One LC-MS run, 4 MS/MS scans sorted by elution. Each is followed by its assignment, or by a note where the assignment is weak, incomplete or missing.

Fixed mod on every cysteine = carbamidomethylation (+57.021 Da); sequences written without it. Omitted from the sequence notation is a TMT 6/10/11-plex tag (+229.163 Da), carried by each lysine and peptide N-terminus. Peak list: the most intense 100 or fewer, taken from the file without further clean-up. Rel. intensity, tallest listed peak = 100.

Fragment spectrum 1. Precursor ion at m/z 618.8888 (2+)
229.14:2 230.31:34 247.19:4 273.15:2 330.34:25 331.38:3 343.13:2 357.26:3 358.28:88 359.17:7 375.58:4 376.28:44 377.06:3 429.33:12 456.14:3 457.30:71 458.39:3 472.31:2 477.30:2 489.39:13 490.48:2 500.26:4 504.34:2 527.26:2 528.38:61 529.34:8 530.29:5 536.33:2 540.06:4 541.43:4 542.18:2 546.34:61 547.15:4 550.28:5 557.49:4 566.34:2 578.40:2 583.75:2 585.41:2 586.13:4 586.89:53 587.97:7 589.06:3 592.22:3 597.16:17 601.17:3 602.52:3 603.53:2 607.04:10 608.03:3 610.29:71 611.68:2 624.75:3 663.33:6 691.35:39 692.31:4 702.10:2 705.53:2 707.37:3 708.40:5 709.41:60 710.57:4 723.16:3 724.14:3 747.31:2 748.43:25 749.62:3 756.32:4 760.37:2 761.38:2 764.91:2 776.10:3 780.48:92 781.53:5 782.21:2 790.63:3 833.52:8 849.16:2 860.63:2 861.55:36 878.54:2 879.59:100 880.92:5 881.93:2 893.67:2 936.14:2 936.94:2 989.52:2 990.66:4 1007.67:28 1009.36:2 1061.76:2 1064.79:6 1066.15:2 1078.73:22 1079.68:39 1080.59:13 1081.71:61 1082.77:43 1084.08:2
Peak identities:
- 376.28: y1
- 489.39: y2
- 546.34: y3
- 709.41: y4
- 780.48: y5
- 879.59: y6
- 358.28: b1
- 457.30: b2
- 528.38: b3
- 691.35: b4
- 748.43: b5
- 861.55: b6
- 330.34: a1
- 429.33: a2
- 500.26: a3
- 833.52: a6
- 610.29: prec-H2O++
- 458.39: b2 isotope
- 490.48: y2 isotope
- 547.15: y3 isotope
- 692.31: b4 isotope
- 710.57: y4 isotope
- 749.62: b5 isotope
- 781.53: y5 isotope
Possible identities:
1. QVAYGIK (95%)
Elemental formula: C52[13C]8H99N11[15N]2O14
Matched intensity: 62%
Precursor neutral mass: 1235.763 Da

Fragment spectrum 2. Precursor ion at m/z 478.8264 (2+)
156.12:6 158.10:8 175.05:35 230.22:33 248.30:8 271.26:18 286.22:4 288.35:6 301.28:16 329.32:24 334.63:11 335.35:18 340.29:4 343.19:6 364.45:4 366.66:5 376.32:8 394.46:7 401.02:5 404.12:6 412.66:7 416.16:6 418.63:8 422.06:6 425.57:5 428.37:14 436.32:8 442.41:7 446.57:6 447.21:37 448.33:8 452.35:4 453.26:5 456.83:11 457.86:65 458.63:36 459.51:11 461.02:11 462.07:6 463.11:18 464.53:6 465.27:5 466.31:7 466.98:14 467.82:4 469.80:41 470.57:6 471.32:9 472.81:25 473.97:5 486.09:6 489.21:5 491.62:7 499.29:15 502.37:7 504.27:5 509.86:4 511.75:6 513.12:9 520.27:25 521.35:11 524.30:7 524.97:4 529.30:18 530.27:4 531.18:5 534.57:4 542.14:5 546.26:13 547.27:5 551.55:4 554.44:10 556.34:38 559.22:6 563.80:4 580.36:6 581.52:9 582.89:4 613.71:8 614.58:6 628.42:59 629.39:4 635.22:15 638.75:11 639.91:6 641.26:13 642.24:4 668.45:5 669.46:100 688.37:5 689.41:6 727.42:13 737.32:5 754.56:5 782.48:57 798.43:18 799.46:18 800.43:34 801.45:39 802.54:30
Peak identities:
- 175.05: y1
- 529.30: y5
- 628.42: y6
- 329.32: b1
- 428.37: b2
- 499.29: b3
- 556.34: b4
- 669.46: b5
- 782.48: b6
- 158.10: y1-NH3
- 301.28: a1
- 471.32: a3
- 469.80: prec-H2O++
- 530.27: y5 isotope
- 629.39: y6 isotope
Possible identities:
1. VVAGILR (80%)
Precursor neutral mass: 955.638 Da

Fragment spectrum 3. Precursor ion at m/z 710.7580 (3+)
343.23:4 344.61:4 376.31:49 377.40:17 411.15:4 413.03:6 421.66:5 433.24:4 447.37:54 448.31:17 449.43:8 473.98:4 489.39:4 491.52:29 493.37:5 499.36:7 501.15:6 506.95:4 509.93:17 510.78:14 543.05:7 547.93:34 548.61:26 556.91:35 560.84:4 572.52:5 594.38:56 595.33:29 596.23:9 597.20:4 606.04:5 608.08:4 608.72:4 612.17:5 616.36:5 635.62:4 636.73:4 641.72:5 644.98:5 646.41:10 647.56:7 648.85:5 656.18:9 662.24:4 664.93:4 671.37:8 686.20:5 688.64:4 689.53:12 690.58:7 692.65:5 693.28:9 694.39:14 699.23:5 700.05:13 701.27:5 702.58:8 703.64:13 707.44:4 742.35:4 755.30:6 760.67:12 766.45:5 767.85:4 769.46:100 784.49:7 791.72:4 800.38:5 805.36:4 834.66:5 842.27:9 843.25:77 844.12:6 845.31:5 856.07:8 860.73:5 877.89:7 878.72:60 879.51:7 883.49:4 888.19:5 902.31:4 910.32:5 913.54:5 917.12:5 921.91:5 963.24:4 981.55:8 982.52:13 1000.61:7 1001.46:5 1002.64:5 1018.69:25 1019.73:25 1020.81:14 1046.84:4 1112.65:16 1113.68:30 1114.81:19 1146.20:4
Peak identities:
- 376.31: y1
- 447.37: y2
- 594.38: y3
- 707.44: y4
- 1018.69: y7
- 509.93: y7++
- 343.23: b1
- 1112.65: b9
- 556.91: b9++
- 656.18: b11++
- 981.55: b8-H2O
- 982.52: b8-NH3
- 491.52: b8-H2O++
- 547.93: b9-H2O++
- 703.64: b12-H2O++
- 377.40: y1 isotope
- 448.31: y2 isotope
- 595.33: y3 isotope
Possible identities:
1. LPQDASASLPTLLFAK (98%)
Elemental formula: C93[13C]8H166N20[15N]2O27
Matched intensity: 35%
Precursor neutral mass: 2129.252 Da

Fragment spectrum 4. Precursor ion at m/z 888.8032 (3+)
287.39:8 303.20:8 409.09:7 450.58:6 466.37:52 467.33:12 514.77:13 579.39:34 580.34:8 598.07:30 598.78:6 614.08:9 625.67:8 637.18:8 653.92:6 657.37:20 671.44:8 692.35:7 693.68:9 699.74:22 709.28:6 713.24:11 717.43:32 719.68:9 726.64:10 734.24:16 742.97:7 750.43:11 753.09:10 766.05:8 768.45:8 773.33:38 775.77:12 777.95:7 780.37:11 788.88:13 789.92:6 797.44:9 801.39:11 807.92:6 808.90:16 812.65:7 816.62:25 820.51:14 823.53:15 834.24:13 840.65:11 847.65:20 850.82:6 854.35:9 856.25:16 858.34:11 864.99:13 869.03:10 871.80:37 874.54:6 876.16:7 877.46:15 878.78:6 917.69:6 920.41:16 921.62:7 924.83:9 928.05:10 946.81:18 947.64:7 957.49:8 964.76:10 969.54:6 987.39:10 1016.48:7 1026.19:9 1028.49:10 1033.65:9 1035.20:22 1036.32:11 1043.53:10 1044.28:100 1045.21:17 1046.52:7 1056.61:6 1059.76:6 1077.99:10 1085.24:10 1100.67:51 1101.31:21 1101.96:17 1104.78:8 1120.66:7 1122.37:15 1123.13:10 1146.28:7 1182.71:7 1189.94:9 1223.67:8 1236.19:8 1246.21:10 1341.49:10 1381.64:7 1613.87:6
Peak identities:
- 303.20: y2
- 466.37: y3
- 579.39: y4
- 692.35: y5
- 920.41: y7
- 1033.65: y8
- 1120.66: y9
- 874.54: y14++
- 1146.28: y19++
- 1189.94: y20++
- 287.39: b1
- 717.43: b5
- 917.69: b7
- 1046.52: b8
- 699.74: b11++
- 773.33: b12++
- 987.39: b16++
- 1043.53: b17++
- 653.92: y11-H2O++
- 1613.87: b13-H2O
- 816.62: b6 or b13++
- 467.33: y3 isotope
- 580.34: y4 isotope
Possible identities:
1. GSTEIVTEFFGFSINNILYQR (98%)
Elemental formula: C120[13C]4H187N28[15N]O36
Matched intensity: 26%
Precursor neutral mass: 2663.388 Da

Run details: Sample species: Paratrimastix pyriformis. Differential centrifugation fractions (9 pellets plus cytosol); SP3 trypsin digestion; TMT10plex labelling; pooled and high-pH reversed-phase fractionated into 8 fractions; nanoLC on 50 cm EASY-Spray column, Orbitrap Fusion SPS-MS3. Experimental condition: material: cells; tmt channels: differential centrifugation subcellular fractions (LOPIT). The peptides result from digestion with trypsin. Spectra were recorded on Orbitrap Fusion using CID fragmentation. The fragment scans are low resolution (about ±0.5 m/z).